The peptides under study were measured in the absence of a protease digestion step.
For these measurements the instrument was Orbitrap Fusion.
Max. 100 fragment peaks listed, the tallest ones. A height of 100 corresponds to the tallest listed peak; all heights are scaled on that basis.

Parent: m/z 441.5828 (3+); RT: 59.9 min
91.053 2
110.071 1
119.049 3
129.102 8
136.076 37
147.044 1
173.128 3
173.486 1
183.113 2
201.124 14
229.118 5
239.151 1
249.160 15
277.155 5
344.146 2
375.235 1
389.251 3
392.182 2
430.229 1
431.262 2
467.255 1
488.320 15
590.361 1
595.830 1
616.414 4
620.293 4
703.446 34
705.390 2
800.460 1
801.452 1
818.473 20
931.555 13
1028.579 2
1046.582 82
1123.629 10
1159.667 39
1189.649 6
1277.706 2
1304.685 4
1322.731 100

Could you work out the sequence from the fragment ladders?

The neutral mass of the precursor (m/z 441.5828, 3+) is 1321.727 Da.

Series: y; read from: C-terminus; start: water plus a proton (19.018):
y(n) 389.251: +370.233 = a stretch of undetermined residues
y(n) 488.320: +99.069 = V
y(n) 616.414: +128.094 = K
y(n) 703.446: +87.032 = S
y(n) 818.473: +115.027 = D
y(n) 931.555: +113.082 = L/I
y(n) 1046.582: +115.027 = D
y(n) 1159.667: +113.085 = L/I
Remainder from the last y ion to MH+: 163.07 = Y

Beginning at a proton (1.007), read the b ions from the N-terminus:
b2 277.155: +276.148 = a gap that may be L/I + Y (this step gives no order)
b3 392.182: +115.027 = D
b5 620.293: +228.111 = a gap that may be D + L/I, or E + V, or M + P (this step gives no order)

Partial sequence: YLDLDSKV(370.233 Da). Any L could be I.

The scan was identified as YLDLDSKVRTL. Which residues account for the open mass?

370.233 = RTL (calculated 370.233)
Its calculated mass is 1321.724 Da, and the precursor gives 1321.727.

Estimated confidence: 99%
Assignments: imm(Y) at 136.076; int(LD-CO) at 201.124; int(LD) at 229.118; a2 at 249.160; b2 at 277.155; int(DLD) at 344.146; y3 at 389.251; b3 at 392.182; int(DSKV) at 430.229; y4 at 488.320; y5 at 616.414; b5 at 620.293; y6 at 703.446; y7-H2O at 800.460; y7-NH3 at 801.452; y7 at 818.473; y8 at 931.555; y9-H2O at 1028.579; y9 at 1046.582; y10 at 1159.667; precursor at 1322.731